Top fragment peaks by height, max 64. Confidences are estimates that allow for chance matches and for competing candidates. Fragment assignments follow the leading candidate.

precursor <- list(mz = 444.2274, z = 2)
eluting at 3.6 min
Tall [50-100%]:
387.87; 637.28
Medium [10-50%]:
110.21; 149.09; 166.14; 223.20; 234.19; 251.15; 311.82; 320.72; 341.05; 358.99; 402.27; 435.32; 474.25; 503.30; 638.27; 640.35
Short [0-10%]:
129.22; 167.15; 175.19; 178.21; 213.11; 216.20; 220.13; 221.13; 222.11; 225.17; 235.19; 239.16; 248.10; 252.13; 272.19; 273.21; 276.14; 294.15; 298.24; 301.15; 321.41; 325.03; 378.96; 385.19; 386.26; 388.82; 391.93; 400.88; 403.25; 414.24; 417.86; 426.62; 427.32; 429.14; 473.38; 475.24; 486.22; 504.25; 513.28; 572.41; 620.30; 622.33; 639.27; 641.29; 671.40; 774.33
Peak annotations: 637.28 = y5; 387.87 = y6 2+; 251.15 = b2; 638.27 = y5 M+1; 474.25 = y4; 223.20 = a2; 435.32 = precursor-H2O 2+; 110.21 = imm H; 175.19 = y1; 414.24 = b3; 620.30 = y5-NH3; 475.24 = y4 M+1; 774.33 = y6; 385.19 = y3-H2O; 272.19 = y2-NH3
Sequences that fit:
1. LHYANNR | 99%
Monoisotopic mass: 886.4409 Da
Precursor mass error: -0.8 ppm
Bond coverage: 4 of 6
Species: Homo sapiens
Measured neutral mass: 886.440 Da

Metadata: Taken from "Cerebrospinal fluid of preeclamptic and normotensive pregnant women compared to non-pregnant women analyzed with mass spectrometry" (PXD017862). The origin of the sample is Homo sapiens. Sample details: material: cerebrospinal fluid; clinical group: preeclampsia. Protease for the digest: trypsin. Analysis was carried out on Orbitrap Fusion Lumos. Fragment tolerance: 0.5 m/z.